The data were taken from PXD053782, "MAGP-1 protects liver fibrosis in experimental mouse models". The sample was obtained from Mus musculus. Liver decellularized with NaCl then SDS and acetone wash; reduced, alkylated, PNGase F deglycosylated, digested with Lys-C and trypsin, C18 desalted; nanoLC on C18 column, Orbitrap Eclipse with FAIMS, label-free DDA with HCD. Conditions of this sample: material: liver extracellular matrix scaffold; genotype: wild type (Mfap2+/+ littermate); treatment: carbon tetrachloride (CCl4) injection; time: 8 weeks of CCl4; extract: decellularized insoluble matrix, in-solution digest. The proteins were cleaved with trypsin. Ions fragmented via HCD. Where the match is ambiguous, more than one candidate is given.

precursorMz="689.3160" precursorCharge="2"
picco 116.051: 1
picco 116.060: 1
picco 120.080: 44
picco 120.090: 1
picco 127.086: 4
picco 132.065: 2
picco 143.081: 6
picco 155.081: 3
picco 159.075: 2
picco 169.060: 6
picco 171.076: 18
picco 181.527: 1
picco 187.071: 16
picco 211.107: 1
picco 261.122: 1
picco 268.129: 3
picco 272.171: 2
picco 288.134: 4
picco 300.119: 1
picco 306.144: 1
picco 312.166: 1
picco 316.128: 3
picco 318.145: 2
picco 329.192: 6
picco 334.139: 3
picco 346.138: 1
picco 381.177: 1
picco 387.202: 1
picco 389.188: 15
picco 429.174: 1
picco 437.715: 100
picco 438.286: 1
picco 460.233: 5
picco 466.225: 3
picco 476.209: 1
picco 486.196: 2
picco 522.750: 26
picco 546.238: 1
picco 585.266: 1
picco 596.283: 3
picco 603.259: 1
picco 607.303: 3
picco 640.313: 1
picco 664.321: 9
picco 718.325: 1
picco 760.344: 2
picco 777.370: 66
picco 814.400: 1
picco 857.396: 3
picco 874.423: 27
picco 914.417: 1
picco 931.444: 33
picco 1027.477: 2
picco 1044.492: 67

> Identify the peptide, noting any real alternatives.
EGFP[Oxidation]GPP[Oxidation]GFMGPR (fairly high, 90%)

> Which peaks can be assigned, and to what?
120.080 -> immonium F, 127.086 -> internal GP-CO, 143.081 -> internal P[Oxidation]G-CO, 155.081 -> internal GP, 159.075 -> a2, 169.060 -> b2-H2O, 171.076 -> internal P[Oxidation]G, 187.071 -> b2, 211.107 -> internal PP[Oxidation], 261.122 -> internal FP[Oxidation], 268.129 -> internal P[Oxidation]GP, 272.171 -> y2, 306.144 -> a3, 312.166 -> y3-NH3, 316.128 -> b3-H2O, 318.145 -> internal GFP[Oxidation], 329.192 -> y3, 334.139 -> b3, 381.177 -> internal P[Oxidation]GPP[Oxidation], 389.188 -> y7 2+, 429.174 -> b4-H2O, 437.715 -> y8 2+, 460.233 -> y4, 466.225 -> y9 2+, 486.196 -> b5-H2O, 522.750 -> y10 2+, 546.238 -> internal PP[Oxidation]GFM, 585.266 -> internal P[Oxidation]GPP[Oxidation]GF, 596.283 -> y11 2+, 603.259 -> internal PP[Oxidation]GFMG, 607.303 -> y5, 664.321 -> y6, 760.344 -> y7-NH3, 777.370 -> y7, 857.396 -> y8-NH3, 874.423 -> y8, 914.417 -> y9-NH3, 931.444 -> y9, 1044.492 -> y10

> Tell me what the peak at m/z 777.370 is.
The peak at m/z 777.370 comes from y7, that is, the last 7 residues (PGFMGPR), charge 1+.

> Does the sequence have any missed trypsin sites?
No missed sites.

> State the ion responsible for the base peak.
mz=437.715; ion=y8 2+; description=the last 8 residues (PPGFMGPR), charge 2+

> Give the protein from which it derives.
Collagen alpha-2(IV) chain (Col4a2, P08122), residues 723 to 735.